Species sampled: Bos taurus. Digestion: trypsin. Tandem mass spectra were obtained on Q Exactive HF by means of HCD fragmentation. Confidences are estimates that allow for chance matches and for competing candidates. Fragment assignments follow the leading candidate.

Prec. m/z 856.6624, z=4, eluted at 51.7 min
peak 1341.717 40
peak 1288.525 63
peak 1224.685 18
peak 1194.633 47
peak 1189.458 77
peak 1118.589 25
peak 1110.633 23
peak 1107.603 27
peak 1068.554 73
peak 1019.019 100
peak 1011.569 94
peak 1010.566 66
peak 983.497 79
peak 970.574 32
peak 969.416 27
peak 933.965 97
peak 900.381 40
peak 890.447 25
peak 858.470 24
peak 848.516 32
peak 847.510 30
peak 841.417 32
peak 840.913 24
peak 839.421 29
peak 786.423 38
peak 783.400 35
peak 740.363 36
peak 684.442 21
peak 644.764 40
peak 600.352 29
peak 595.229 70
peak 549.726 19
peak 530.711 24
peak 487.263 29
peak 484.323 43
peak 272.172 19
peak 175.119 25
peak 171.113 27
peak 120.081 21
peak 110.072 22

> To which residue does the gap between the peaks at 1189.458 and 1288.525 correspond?
The two peaks differ by 99.067; this matches valine (V), residue mass 99.068.

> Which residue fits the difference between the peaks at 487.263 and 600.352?
Delta = 113.089; match: leucine or isoleucine (L/I) (residue mass 113.084).

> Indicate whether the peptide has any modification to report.
Yes, it is modified: carbamidomethylation on C9.

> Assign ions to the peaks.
{"immonium H": 110.072, "immonium F": 120.081, "internal VA": 171.113, "y1": 175.119, "y2": 272.172, "y4": 487.263, "b9++": 530.711, "b10++": 595.229, "y5": 600.352, "b11++": 644.764, "y13++": 783.400, "y6": 786.423, "y14++": 840.913, "y14++ isotope": 841.417, "y15++": 890.447, "b8": 900.381, "y16++": 933.965, "y17++": 983.497, "y18++": 1019.019, "y19++": 1068.554, "y9": 1107.603, "b10": 1189.458, "y10": 1194.633, "b11": 1288.525, "y11": 1341.717}

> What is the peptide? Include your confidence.
1. ASEFHDVNC[Carbamidomethyl]EVVAVSVDSHFSHLAWINTPR (secure)

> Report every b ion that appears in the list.
b8, b9, b10 and b11.